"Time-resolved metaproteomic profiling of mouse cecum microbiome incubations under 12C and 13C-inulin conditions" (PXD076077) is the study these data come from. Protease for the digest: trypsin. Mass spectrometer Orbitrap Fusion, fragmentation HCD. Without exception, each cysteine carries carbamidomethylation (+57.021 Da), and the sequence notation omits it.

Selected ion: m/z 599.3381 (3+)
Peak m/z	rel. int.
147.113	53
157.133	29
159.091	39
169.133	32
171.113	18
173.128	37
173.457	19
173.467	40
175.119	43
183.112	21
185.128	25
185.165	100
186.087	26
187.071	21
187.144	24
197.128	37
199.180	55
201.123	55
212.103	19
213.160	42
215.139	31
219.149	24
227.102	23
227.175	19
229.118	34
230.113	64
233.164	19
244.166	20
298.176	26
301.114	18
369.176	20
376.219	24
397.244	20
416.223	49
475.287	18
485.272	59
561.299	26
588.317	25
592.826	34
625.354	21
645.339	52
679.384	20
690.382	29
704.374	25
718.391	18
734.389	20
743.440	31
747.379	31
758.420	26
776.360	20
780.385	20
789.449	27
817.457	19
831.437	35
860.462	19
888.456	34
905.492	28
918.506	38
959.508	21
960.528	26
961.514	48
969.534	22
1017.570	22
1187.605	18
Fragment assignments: 147.113 y1; 185.165 a2; 213.160 b2; 298.176 PVT internal; 376.219 y3; 397.244 PVTV internal; 416.223 y7++; 475.287 y4; 625.354 PVTVVE internal; 734.389 y6; 831.437 y7; 888.456 y8; 1187.605 y11
Leading candidate: VIPVTVVEAGPCVVTQK
Assignment confidence: 0.99
Elemental formula: C80H138N20O24S
Precursor mass error: +0.6 ppm